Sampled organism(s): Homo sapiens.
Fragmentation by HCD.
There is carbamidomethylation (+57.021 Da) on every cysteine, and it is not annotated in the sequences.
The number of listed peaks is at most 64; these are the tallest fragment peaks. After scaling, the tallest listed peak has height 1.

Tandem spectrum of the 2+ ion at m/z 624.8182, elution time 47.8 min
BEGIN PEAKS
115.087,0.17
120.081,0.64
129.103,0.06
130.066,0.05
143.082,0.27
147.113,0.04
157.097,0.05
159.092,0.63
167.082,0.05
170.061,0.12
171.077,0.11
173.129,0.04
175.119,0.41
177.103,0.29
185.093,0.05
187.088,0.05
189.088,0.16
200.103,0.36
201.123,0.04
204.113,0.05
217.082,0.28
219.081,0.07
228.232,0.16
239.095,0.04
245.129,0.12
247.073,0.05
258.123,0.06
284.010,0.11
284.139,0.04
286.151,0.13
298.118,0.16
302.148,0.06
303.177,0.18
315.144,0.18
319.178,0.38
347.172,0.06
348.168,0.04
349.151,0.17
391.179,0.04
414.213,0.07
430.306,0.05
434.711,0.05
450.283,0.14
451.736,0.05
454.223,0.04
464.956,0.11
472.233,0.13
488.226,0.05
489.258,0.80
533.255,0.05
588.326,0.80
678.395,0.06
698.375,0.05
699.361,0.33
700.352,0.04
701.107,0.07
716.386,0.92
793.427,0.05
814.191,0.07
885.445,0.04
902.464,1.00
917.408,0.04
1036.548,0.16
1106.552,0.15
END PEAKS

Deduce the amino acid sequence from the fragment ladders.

In neutral form, the 2+ precursor at m/z 624.8182 has a mass of 1247.622 Da.

For the y series, read from the C-terminus and start from water plus a proton (19.018):
y1 175.119: +156.101 = R
y2 303.177: +128.058 = Q
y3 489.258: +186.081 = W
y4 588.326: +99.068 = V
y5 716.386: +128.060 = Q
y6 902.464: +186.078 = W
y8 1106.552: +204.088 = a mass that would fit F + G
From the final y ion to the whole peptide (MH+): 142.08 = a gap consistent with A + A

The b series goes from the N-terminus, and its starting value is a proton (1.007):
b2 143.082: +142.075 = a gap consistent with A + A
b3 200.103: +57.021 = G
b4 347.172: +147.069 = F
b5 533.255: +186.083 = W

Result: [142.075]GFWQVWQR, incomplete where a mass is shown.

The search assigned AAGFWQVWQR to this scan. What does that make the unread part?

142.075 = AA (calculated 142.074)
Total: 1247.620 Da calculated, 1247.622 Da from the precursor.

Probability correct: 0.99
What each peak is: [(115.087, "a2"), (120.081, "immonium F"), (143.082, "b2"), (159.092, "immonium W"), (175.119, "y1"), (200.103, "b3"), (286.151, "y2-NH3"), (303.177, "y2"), (315.144, "int WQ"), (319.178, "a4"), (347.172, "b4"), (391.179, "int GFW"), (414.213, "int WQV"), (451.736, "y6(2+)"), (472.233, "y3-NH3"), (489.258, "y3"), (533.255, "b5"), (588.326, "y4"), (699.361, "y5-NH3"), (716.386, "y5"), (885.445, "y6-NH3"), (902.464, "y6"), (1106.552, "y8")]